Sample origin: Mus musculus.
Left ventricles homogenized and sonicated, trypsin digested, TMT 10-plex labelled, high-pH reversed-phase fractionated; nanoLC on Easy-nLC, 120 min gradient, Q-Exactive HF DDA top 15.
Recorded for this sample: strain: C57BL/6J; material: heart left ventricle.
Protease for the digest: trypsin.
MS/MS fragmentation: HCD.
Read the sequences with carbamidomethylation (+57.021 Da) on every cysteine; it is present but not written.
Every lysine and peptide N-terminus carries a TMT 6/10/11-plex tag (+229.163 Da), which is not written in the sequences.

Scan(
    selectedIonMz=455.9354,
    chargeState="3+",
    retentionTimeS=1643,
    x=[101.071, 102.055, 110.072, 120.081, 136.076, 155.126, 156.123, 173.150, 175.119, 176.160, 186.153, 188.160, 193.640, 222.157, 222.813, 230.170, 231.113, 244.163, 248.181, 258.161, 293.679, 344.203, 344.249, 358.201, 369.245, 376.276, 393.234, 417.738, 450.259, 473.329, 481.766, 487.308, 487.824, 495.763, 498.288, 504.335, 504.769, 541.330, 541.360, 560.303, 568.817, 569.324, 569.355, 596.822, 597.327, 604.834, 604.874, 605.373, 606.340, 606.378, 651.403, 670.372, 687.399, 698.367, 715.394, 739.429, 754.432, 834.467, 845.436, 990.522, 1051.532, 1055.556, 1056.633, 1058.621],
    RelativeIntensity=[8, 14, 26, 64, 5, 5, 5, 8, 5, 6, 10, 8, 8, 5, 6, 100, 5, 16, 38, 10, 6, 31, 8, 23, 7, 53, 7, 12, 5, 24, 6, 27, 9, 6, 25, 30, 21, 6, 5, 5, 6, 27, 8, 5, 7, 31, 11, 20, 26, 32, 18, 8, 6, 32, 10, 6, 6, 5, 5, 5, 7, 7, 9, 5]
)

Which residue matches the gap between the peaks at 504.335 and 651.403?
The spacing comes out at 147.068. That corresponds to phenylalanine (F), residue mass 147.068.

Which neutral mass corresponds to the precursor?
Multiplying (m/z − 1.00728) by 3 gives a neutral mass of 1364.784 Da.

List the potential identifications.
  REAEFQK, probability 99%

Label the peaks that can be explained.
376.276 (y1); 504.335 (y2); 651.403 (y3); 193.640 (b1^2); 258.161 (b2^2); 293.679 (b3^2); 715.394 (b4); 358.201 (b4^2); 990.522 (b6); 495.763 (b6^2); 487.308 (y2-NH3); 481.766 (y6-H2O^2); 498.288 (b2-NH3); 569.324 (b3-NH3); 698.367 (b4-NH3); 845.436 (b5-NH3); 687.399 (a4); 450.259 (prec-NH3^3); 101.071 (imm(Q)); 102.055 (imm(E)); 120.081 (imm(F)); 230.170 (tag ion)

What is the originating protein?
Myosin-2 (Myh2, G3UW82), residues 1174 to 1180 (not unique: other genes encoding it, 4).

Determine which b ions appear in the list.
b1, b2, b3, b4 and b6.